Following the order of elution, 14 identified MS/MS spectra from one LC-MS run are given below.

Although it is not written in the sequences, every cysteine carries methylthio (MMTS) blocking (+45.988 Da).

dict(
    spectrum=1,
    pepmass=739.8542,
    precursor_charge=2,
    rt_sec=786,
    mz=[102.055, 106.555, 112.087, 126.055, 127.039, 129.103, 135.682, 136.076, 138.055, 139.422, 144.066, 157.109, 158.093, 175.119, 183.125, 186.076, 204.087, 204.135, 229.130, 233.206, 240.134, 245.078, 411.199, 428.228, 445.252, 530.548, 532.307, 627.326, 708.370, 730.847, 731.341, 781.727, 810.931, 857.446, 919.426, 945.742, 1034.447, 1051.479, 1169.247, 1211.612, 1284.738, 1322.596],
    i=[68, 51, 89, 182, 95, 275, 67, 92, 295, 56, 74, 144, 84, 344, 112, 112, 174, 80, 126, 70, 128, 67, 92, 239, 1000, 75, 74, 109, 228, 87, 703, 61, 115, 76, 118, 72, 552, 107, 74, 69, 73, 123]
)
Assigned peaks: 102.06 = imm(E), 112.09 = imm(R-NH3), 136.08 = imm(Y), 157.11 = y1-H2O, 158.09 = y1-NH3, 175.12 = y1, 229.13 = y2-NH3, 245.08 = internal ED, 411.20 = b4-NH3, 428.23 = b4, 445.25 = y4, 627.33 = b6, 730.85 = prec-H2O++, 731.34 = prec-NH3++, 919.43 = b8, 1034.45 = b9, 1051.48 = y9, 1322.60 = y12
Putative peptide: RAAEQAYEDAQAR
Match confidence: high, 99%

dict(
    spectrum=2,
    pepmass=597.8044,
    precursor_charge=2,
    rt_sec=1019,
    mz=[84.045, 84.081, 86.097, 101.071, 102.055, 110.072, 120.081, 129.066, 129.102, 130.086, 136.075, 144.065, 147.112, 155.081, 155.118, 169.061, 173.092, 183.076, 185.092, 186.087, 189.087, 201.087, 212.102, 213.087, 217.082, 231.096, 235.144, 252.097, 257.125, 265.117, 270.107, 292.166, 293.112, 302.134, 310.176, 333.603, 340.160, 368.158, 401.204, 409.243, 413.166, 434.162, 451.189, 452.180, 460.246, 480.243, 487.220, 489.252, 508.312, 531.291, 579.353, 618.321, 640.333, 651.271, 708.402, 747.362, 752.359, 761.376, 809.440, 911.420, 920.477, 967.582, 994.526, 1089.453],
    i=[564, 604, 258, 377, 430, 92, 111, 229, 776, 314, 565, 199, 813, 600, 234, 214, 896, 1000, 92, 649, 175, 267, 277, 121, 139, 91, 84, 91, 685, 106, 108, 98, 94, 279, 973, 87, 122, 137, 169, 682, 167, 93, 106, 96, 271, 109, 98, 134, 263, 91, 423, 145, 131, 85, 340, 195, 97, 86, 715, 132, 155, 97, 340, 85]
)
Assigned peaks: 84.05 = imm(E-H2O), 84.08 = imm(K-NH3), 101.07 = imm(Q), 102.06 = a1, 129.07 = internal AG, 129.10 = y1-H2O, 130.09 = y1-NH3, 136.08 = imm(Y), 147.11 = y1, 173.09 = a2, 183.08 = b2-H2O, 186.09 = internal GQ, 201.09 = b2, 213.09 = internal TE-H2O, 231.10 = internal TE, 257.13 = internal AGQ, 292.17 = y2-H2O, 302.13 = internal TEA, 310.18 = y2, 368.16 = b4-H2O, 401.20 = internal TEAV, 409.24 = y3, 460.25 = y8-H2O++, 487.22 = b5, 489.25 = y9-NH3++, 508.31 = y4, 579.35 = y5, 708.40 = y6, 809.44 = y7, 920.48 = y8-NH3, 994.53 = y9
Putative peptide: EAGQTEAVVYK
Match confidence: high, 99%

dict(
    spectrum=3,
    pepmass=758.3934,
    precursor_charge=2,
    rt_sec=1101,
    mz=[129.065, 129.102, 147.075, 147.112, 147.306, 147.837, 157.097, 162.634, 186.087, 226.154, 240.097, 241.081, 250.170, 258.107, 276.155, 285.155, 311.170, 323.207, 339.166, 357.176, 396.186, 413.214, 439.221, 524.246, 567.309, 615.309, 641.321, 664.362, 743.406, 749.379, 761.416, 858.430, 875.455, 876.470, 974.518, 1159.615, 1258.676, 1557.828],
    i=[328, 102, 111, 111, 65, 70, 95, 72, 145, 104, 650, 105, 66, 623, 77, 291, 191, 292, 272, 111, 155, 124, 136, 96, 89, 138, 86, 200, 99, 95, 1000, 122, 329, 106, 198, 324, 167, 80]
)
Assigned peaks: 129.10 = y1-H2O, 147.11 = y1, 157.10 = internal VG, 186.09 = internal GQ, 226.15 = internal PK, 240.10 = b2-H2O, 241.08 = b2-NH3, 258.11 = b2, 276.16 = y2, 285.16 = internal QVG, 311.17 = internal VNP, 323.21 = internal PPK, 339.17 = b3-H2O, 357.18 = b3, 396.19 = b4-H2O, 413.21 = internal QVGQ, 439.22 = y3, 524.25 = b5-H2O, 567.31 = y4, 615.31 = internal PPKYE, 641.32 = b6, 664.36 = y5, 743.41 = y6-H2O, 749.38 = prec-H2O++, 761.42 = y6, 858.43 = y7-NH3, 875.46 = y7, 974.52 = y8, 1159.62 = y10, 1258.68 = y11
Putative peptide: EQVGQVNPPKYEK
Match confidence: high, 99%

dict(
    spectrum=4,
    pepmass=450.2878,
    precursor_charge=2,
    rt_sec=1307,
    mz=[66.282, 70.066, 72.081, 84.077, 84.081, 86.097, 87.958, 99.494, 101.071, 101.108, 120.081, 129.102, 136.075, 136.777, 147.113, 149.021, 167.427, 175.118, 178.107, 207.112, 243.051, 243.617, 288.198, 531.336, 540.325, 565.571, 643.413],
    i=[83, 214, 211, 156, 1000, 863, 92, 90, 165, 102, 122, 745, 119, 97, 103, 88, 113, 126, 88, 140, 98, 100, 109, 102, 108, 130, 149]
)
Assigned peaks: 84.08 = imm(K-NH3), 86.10 = imm(L/I), 101.07 = imm(Q), 101.11 = a1, 175.12 = y1, 288.20 = y2, 643.41 = y5
Putative peptide: KQILELR
Match confidence: fairly high, 90%

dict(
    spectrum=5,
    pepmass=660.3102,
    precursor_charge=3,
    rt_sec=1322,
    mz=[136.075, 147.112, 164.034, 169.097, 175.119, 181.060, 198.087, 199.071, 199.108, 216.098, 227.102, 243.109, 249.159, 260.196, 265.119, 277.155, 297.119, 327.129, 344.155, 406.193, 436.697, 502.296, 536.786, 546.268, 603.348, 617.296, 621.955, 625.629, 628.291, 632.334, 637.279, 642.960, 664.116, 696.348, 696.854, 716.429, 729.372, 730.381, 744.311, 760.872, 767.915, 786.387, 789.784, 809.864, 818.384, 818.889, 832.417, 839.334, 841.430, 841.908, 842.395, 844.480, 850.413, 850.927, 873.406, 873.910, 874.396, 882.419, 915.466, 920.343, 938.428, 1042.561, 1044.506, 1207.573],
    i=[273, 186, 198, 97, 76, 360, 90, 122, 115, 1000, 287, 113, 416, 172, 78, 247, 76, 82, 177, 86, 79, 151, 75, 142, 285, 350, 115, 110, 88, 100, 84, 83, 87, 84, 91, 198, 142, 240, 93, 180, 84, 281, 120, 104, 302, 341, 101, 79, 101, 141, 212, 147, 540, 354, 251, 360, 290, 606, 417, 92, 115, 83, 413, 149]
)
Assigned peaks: 147.11 = y1, 198.09 = b2-H2O, 199.07 = b2-NH3, 216.10 = b2, 260.20 = y2, 327.13 = b3-NH3, 344.16 = b3, 502.30 = y4, 603.35 = y5, 696.35 = y11++, 696.85 = y11++ iso1, 716.43 = y6, 760.87 = y12++, 786.39 = y13-CH4SO++, 809.86 = y13-NH3++, 818.38 = y13++, 818.89 = y13++ iso1, 844.48 = y7, 850.41 = y14-CH4SO++, 873.41 = y14-H2O++, 873.91 = y14-H2O++ iso1, 882.42 = y14++
Putative peptide: SQQDEERM[+15.9949]DQLTNQLK
Match confidence: high, 99%
Probable co-eluting peptide: IYEGQLANQER/2 at m/z 660.83, with 175.12 = y1, 277.16 = b2, 406.19 = b3, 617.30 = y5, 730.38 = y6, 915.47 = y8, 1044.51 = y9, 1207.57 = y10

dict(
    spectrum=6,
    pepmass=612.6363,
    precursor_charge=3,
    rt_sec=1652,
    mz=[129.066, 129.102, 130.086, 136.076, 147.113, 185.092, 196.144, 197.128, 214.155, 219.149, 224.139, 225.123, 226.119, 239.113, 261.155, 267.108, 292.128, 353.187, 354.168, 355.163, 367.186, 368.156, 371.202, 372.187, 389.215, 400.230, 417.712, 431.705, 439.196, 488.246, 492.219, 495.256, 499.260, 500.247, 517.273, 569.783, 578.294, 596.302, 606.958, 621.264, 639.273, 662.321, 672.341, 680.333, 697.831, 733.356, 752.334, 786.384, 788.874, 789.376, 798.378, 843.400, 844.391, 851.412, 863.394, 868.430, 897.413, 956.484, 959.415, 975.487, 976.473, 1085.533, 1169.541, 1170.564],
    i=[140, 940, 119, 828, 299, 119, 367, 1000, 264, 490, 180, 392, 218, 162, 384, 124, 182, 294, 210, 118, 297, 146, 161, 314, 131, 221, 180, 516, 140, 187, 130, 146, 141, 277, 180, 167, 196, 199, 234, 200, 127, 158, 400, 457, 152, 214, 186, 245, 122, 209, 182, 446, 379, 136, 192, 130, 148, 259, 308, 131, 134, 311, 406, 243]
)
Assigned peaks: 129.10 = y1-H2O, 130.09 = y1-NH3, 136.08 = imm(Y), 147.11 = y1, 214.16 = a2, 224.14 = b2-H2O, 225.12 = b2-NH3, 239.11 = internal TH, 261.16 = y2, 267.11 = internal HE, 292.13 = internal YQ, 354.17 = b3-NH3, 367.19 = b7-H2O++, 368.16 = internal THE, 371.20 = y3-H2O, 372.19 = y3-NH3, 389.22 = y3, 431.71 = b8-H2O++, 439.20 = internal ATHE, 488.25 = b9-H2O++, 495.26 = b5-H2O, 499.26 = y4-H2O, 500.25 = y4-NH3, 517.27 = y4, 569.78 = b10-H2O++, 596.30 = b6-H2O, 606.96 = prec-NH3+++, 662.32 = y10++, 680.33 = y5, 697.83 = y11++, 733.36 = y12++, 788.87 = y13-H2O++, 789.38 = y13-H2O++ iso1, 843.40 = y6, 863.39 = b8-NH3, 956.48 = y7, 975.49 = b9-H2O, 976.47 = b9-NH3, 1085.53 = y8
Putative peptide: QLEAATHELYYQQNK
Match confidence: high, 99%

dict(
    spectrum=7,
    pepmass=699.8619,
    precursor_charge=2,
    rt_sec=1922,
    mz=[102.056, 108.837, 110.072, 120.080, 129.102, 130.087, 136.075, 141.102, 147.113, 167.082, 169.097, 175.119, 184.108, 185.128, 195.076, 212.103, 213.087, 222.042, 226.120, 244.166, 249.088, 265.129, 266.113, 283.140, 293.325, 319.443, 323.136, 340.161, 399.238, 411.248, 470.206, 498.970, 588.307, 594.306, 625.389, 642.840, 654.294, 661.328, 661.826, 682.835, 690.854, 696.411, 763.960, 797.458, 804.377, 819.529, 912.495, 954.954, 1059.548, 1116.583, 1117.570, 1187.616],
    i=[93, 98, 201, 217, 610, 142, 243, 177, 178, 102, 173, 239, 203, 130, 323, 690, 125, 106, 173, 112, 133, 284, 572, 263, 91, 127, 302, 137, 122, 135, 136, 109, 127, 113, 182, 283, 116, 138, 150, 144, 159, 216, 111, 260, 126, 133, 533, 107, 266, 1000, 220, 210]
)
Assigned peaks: 110.07 = imm(H), 120.08 = imm(F), 141.10 = internal PA-CO, 169.10 = internal PA, 175.12 = y1, 184.11 = a2, 195.08 = b2-NH3, 212.10 = b2, 226.12 = internal PAG, 265.13 = b3-H2O, 266.11 = b3-NH3, 283.14 = b3, 323.14 = b4-NH3, 340.16 = b4, 399.24 = y7++, 411.25 = y3, 470.21 = b5-NH3, 594.31 = y11++, 625.39 = y5, 642.84 = y12++, 690.85 = prec-H2O++, 696.41 = y6, 797.46 = y7, 912.50 = y8, 1059.55 = y9, 1116.58 = y10, 1187.62 = y11
Putative peptide: NPAGFDTATLHVR
Match confidence: high, 99%

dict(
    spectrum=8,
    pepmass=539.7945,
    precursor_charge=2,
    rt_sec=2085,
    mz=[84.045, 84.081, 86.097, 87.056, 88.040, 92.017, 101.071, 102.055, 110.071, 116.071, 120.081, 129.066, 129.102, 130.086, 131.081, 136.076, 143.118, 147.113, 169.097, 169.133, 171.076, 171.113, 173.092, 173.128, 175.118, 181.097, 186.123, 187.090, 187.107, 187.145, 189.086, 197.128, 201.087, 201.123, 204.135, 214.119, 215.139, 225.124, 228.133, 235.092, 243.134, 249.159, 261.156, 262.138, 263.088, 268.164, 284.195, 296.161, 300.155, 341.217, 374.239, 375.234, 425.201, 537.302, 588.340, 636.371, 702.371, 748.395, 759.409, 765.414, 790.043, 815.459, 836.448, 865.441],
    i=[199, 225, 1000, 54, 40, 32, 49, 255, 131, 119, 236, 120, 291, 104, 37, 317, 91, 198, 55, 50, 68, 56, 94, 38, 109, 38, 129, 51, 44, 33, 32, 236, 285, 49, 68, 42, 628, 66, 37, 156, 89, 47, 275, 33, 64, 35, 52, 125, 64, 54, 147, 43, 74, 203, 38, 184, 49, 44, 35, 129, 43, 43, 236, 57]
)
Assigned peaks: 84.05 = imm(E-H2O), 84.08 = imm(K-NH3), 86.10 = imm(L/I), 102.06 = a1, 129.10 = y1-H2O, 130.09 = y1-NH3, 136.08 = imm(Y), 143.12 = internal LG-CO, 147.11 = y1, 171.11 = internal LG, 173.09 = internal AE-CO, 186.12 = y2-H2O, 187.11 = y2-NH3, 201.09 = internal AE, 204.14 = y2, 215.14 = a2, 225.12 = b2-H2O, 228.13 = internal LGG, 243.13 = b2, 261.16 = y3, 296.16 = b3-H2O, 300.16 = internal AEV, 374.24 = y4, 425.20 = b4-H2O, 537.30 = y5, 636.37 = y6, 748.40 = y7-NH3, 765.41 = y7, 836.45 = y8
Putative peptide: EIAEVYLGGK
Match confidence: high, 99%

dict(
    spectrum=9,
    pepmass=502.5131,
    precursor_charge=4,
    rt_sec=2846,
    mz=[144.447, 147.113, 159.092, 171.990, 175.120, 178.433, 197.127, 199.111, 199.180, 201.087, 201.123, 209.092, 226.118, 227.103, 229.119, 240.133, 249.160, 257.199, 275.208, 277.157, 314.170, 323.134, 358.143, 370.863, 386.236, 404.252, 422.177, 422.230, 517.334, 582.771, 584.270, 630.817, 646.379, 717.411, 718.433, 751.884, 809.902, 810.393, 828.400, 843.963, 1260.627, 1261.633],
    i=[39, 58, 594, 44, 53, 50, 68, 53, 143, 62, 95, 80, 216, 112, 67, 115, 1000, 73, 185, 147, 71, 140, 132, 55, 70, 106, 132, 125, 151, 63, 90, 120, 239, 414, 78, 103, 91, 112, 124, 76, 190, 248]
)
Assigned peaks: 147.11 = y1, 159.09 = imm(W), 201.09 = internal AE, 201.12 = internal ID-CO, 209.09 = internal PE-H2O, 227.10 = internal PE, 229.12 = internal ID, 249.16 = a2, 257.20 = y2-H2O, 275.21 = y2, 277.16 = b2, 314.17 = internal AEL, 358.14 = internal PEM, 386.24 = y3-H2O, 404.25 = y3, 517.33 = y4, 630.82 = y10++, 646.38 = y5, 717.41 = y6, 751.88 = y12++, 1260.63 = y10, 1261.63 = y10 iso1
Putative peptide: YLIDNKPEMWAELEKK
Match confidence: high, 99%

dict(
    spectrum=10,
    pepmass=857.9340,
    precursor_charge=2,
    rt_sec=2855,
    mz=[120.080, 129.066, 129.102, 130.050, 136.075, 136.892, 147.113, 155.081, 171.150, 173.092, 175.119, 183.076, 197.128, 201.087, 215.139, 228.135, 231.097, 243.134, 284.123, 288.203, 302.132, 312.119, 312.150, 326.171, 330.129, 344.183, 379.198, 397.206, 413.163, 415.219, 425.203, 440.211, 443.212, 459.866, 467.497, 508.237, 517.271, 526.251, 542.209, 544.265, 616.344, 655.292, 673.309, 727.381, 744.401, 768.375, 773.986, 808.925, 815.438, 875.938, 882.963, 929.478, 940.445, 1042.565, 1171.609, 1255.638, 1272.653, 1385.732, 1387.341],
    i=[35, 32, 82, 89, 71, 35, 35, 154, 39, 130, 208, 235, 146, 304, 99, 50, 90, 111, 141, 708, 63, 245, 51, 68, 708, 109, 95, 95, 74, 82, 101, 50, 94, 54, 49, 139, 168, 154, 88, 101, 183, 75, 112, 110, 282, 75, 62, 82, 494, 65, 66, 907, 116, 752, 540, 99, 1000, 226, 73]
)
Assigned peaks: 173.09 = a2, 175.12 = y1, 183.08 = b2-H2O, 197.13 = internal IT-H2O, 201.09 = b2, 215.14 = internal IT, 228.14 = internal LN, 231.10 = internal TE, 243.13 = internal EI, 288.20 = y2, 302.13 = a3, 312.12 = b3-H2O, 326.17 = internal EIT-H2O, 330.13 = b3, 344.18 = internal EIT, 415.22 = a4, 425.20 = b4-H2O, 443.21 = b4, 517.27 = y4, 526.25 = b5-H2O, 544.27 = b5, 616.34 = y5, 655.29 = b6-H2O, 673.31 = b6, 727.38 = y6-NH3, 744.40 = y6, 768.38 = b7-H2O, 815.44 = y7, 929.48 = y8, 1042.57 = y9, 1171.61 = y10, 1255.64 = y11-NH3, 1272.65 = y11, 1385.73 = y12
Putative peptide: EAEITELNAQVNDLR
Match confidence: high, 99%

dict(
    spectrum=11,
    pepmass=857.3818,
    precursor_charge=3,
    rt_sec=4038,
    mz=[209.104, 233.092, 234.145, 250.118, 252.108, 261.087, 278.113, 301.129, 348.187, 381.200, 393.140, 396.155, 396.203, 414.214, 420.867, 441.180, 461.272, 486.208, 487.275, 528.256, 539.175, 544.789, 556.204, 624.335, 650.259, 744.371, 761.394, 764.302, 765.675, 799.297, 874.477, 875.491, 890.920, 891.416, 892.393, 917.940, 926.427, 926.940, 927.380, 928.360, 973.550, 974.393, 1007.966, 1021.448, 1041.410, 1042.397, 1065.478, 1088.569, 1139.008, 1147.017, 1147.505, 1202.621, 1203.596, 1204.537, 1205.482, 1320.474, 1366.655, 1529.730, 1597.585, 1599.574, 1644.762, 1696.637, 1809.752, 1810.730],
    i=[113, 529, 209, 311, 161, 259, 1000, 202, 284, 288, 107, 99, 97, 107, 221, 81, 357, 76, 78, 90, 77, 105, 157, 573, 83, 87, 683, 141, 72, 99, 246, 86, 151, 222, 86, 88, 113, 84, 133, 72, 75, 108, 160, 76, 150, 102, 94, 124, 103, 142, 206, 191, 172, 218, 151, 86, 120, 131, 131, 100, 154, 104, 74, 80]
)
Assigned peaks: 209.10 = internal AH, 234.15 = y2, 250.12 = a2, 252.11 = internal HN, 261.09 = b2-NH3, 278.11 = b2, 301.13 = internal HY, 348.19 = y3, 381.20 = y6++, 393.14 = internal NYD, 414.21 = internal IHY, 441.18 = b3, 461.27 = y4, 486.21 = internal YAHN, 487.28 = y8++, 528.26 = internal HYLN, 539.18 = b4-NH3, 544.79 = y9++, 556.20 = b4, 624.34 = y5, 744.37 = y6-NH3, 761.39 = y6, 799.30 = b12++, 874.48 = y7, 890.92 = y14++, 891.42 = y14++ iso1, 926.43 = y15++, 973.55 = y8, 1007.97 = y16++, 1041.41 = b8, 1065.48 = y17++, 1088.57 = y9, 1147.02 = y18++, 1203.60 = y10, 1366.66 = y11, 1529.73 = y12, 1597.59 = b12, 1696.64 = b13, 1809.75 = b14
Putative peptide: YNYDYAHNYYDDVIHYLNSK
Match confidence: high, 99%

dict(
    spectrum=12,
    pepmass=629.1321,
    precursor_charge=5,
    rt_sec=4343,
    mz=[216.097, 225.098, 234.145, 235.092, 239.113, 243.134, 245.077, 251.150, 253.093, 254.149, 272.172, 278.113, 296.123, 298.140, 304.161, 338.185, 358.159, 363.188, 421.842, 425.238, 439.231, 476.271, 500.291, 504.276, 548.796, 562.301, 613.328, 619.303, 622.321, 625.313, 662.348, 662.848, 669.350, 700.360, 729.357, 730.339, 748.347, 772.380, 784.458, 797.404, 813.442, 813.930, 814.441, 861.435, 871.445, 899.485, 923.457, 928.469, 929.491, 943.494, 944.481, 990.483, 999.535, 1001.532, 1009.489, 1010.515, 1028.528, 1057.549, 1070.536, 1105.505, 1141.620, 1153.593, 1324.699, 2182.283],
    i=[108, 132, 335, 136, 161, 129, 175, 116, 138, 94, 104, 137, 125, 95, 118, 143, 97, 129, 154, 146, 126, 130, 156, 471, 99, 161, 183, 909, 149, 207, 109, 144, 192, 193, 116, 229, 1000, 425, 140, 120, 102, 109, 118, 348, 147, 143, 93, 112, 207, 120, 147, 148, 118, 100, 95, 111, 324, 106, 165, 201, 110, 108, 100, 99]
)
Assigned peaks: 216.10 = b2, 234.15 = y2, 296.12 = b3-NH3, 363.19 = y3, 476.27 = y4, 613.33 = y5, 622.32 = b6-H2O, 662.35 = y13++, 662.85 = y13++ iso1, 700.36 = y6, 813.44 = y7, 928.47 = y8, 1070.54 = y10
Putative peptide: QSPLVDHLSLYDIVHTPGVAADLSHIESK
Match confidence: fairly high, 90%

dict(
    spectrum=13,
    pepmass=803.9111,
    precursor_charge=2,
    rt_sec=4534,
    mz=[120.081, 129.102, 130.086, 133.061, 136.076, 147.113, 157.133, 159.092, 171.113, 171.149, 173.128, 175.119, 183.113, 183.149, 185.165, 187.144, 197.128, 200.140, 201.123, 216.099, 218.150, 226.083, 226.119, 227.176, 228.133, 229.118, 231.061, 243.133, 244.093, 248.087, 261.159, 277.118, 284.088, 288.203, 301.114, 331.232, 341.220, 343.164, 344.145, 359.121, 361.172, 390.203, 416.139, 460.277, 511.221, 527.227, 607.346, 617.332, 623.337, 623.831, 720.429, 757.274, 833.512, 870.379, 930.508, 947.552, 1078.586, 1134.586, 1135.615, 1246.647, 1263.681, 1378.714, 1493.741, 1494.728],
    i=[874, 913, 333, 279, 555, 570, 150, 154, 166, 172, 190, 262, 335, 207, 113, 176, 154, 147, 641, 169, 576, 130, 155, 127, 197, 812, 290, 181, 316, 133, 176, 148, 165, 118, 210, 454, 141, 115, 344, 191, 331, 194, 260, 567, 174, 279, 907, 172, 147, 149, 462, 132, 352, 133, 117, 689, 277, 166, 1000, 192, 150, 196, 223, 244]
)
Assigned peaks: 120.08 = imm(F), 129.10 = y1-H2O, 130.09 = y1-NH3, 147.11 = y1, 200.14 = y2-H2O, 201.12 = a2, 216.10 = internal DQ-CO, 218.15 = y2, 227.18 = internal LL, 228.13 = internal NL, 229.12 = b2, 231.06 = internal DD, 243.13 = internal EL, 244.09 = internal DQ, 261.16 = internal LF, 277.12 = internal FE, 301.11 = internal DQG, 331.23 = y3, 341.22 = internal NLL, 344.15 = b3, 359.12 = internal DDQ, 390.20 = internal LFE, 416.14 = internal DDQG, 460.28 = y4, 511.22 = b5-H2O, 607.35 = y5, 623.34 = y11-H2O++, 623.83 = y11-NH3++, 720.43 = y6, 757.27 = b7-NH3, 833.51 = y7, 870.38 = b8-NH3, 947.55 = y8, 1078.59 = y9, 1135.62 = y10, 1246.65 = y11-NH3, 1263.68 = y11, 1378.71 = y12, 1493.74 = y13
Putative peptide: IDDQGMNLLFELAK
Match confidence: high, 99%

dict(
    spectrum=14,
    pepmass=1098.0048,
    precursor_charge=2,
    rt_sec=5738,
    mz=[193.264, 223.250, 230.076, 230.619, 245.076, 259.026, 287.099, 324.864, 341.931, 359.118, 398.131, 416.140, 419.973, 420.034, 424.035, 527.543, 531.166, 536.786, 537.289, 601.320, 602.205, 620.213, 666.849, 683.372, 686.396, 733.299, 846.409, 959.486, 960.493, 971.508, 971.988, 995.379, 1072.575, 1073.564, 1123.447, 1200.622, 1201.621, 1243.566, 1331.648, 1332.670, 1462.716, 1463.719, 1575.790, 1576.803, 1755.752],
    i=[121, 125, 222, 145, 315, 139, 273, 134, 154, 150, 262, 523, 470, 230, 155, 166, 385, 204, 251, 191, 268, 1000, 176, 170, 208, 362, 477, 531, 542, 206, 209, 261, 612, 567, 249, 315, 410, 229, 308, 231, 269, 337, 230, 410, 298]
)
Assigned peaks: 230.08 = internal GGD, 287.10 = internal GGGD, 359.12 = internal GGDE, 536.79 = b10++, 537.29 = b10++ iso1, 602.21 = y7-H2O, 620.21 = y7, 733.30 = y8, 846.41 = b8, 959.49 = b9, 960.49 = b9 iso1, 995.38 = y10, 1072.58 = b10, 1123.45 = y11, 1200.62 = b11, 1201.62 = b11 iso1, 1331.65 = b12, 1462.72 = b13, 1463.72 = b13 iso1, 1575.79 = b14, 1576.80 = b14 iso1
Putative peptide: KGMIDTEALIQMMIGGGDEDA
Match confidence: fairly high, 90%

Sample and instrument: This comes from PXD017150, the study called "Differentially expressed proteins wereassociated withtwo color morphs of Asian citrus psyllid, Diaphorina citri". Sample species: Diaphorina citri. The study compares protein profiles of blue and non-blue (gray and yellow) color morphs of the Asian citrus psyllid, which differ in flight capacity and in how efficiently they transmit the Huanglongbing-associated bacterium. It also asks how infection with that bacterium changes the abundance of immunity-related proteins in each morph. Protein digestion was performed with trypsin. Spectra were acquired on Q Exactive.